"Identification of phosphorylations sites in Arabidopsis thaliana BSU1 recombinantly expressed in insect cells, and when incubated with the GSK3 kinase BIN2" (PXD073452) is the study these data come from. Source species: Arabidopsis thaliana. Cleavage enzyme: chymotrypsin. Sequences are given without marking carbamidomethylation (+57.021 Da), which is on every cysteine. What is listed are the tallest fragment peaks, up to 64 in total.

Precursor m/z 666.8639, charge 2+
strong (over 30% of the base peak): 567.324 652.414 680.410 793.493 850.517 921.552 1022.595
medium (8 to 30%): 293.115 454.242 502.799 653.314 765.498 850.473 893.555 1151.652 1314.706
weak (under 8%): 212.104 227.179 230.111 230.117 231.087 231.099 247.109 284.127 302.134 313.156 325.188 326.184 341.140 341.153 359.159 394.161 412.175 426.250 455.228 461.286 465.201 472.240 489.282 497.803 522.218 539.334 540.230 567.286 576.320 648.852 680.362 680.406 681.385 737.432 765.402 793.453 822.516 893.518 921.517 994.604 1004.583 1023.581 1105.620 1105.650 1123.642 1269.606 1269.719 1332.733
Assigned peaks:
412.175,y3
540.230,y5
653.314,y6
454.242,b4
567.324,b5
680.410,b6
793.493,b7
850.517,b8
921.552,b9
461.286,b9++
1022.595,b10
1151.652,b11
576.320,b11++
293.115,y2-H2O
394.161,y3-H2O
465.201,y4-H2O
522.218,y5-H2O
1004.583,b10-H2O
502.799,b10-H2O++
426.250,a4
539.334,a5
652.414,a6
765.498,a7
822.516,a8
893.555,a9
994.604,a10
1123.642,a11
231.099,TE internal
284.127,ATE-H2O internal
302.134,ATE internal
359.159,GATE internal
Putative peptide: RAPELLLGATEY
ID confidence: 99%
Molecular formula: C60H97N15O19
Calculated monoisotopic mass: 1331.7085 Da
Precursor mass error: +3.5 ppm
Matched intensity: 78%
Bonds covered: 8 of 11
Observed mass: 1331.713 Da